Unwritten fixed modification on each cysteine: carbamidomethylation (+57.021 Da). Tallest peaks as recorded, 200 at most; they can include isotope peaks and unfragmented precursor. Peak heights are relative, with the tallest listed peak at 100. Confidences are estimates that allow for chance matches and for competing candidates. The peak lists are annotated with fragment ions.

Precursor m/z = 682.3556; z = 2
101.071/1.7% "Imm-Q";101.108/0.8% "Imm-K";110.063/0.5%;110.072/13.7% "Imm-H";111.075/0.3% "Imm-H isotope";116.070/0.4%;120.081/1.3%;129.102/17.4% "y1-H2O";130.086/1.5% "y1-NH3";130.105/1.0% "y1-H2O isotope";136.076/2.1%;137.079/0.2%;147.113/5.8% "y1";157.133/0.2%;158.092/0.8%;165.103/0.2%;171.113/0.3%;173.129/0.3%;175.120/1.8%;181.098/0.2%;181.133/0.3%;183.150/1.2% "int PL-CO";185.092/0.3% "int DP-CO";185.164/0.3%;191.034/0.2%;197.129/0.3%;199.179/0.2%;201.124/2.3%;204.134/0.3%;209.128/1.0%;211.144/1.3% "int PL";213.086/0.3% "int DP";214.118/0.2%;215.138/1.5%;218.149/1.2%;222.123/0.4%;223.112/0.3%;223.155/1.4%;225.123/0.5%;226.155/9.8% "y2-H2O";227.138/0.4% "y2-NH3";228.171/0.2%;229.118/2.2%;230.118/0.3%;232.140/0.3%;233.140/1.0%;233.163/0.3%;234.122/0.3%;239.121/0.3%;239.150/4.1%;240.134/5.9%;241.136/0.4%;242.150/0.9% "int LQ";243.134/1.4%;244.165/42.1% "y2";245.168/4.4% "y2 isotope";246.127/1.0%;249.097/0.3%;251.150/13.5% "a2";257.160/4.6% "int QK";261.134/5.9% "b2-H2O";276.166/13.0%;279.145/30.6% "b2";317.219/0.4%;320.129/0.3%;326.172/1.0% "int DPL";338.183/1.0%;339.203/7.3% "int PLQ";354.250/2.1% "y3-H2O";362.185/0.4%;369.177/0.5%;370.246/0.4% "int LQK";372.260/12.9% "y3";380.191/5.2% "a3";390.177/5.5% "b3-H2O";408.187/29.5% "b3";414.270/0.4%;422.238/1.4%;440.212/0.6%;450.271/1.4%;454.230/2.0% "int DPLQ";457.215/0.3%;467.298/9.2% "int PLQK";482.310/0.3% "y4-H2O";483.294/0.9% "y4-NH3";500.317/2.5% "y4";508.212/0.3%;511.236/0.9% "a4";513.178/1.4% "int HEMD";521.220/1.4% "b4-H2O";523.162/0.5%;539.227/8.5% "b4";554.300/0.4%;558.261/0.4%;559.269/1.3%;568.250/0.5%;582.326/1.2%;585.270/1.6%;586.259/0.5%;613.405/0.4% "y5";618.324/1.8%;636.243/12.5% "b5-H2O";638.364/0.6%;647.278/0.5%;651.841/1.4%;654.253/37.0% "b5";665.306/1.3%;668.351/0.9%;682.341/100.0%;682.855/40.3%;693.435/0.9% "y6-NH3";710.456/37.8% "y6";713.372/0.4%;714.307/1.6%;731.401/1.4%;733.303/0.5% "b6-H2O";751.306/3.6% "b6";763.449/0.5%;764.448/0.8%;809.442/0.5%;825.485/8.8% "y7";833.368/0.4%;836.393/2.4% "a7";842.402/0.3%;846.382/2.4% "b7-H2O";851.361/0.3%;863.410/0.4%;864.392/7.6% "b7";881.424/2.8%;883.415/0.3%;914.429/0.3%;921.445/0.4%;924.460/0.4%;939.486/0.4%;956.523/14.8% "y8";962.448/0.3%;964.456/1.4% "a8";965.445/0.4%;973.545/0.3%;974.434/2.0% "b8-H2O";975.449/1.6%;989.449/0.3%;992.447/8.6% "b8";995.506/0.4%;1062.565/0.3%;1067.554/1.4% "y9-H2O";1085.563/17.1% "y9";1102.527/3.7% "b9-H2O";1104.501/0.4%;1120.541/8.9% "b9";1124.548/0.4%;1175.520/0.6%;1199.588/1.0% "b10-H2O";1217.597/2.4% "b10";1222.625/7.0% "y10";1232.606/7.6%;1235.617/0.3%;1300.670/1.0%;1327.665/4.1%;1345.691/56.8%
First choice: (+27.99)-LHEMDPLQKPK - good, 90%
Chemical formula: C60H98N16O18S
Precursor mass error: +0.1 ppm
Backbone bonds with an ion: 10 of 10
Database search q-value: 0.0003
Measured neutral mass: 1362.697 Da
Order taken from the database: none

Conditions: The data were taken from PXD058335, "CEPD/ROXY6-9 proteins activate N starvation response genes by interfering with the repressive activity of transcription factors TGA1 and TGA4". The sample was prepared from Arabidopsis thaliana. Roots labeled with 150 µM biotin for 1 h; streptavidin bead enrichment of biotinylated proteins, SDS-PAGE in-gel trypsin digest, C18 StageTip cleanup; nanoLC-MS/MS on Q Exactive HF, DDA top10 HCD. Recorded for this sample: strain: Col-0; material: root; treatment: biotin 150 µM, 1 h; extract: streptavidin pull-down of biotinylated proteins. Digestion protease: trypsin. These spectra were measured on Q Exactive HF. Multiply charged fragments may be listed at their singly charged m/z, since the data were charge-deconvoluted.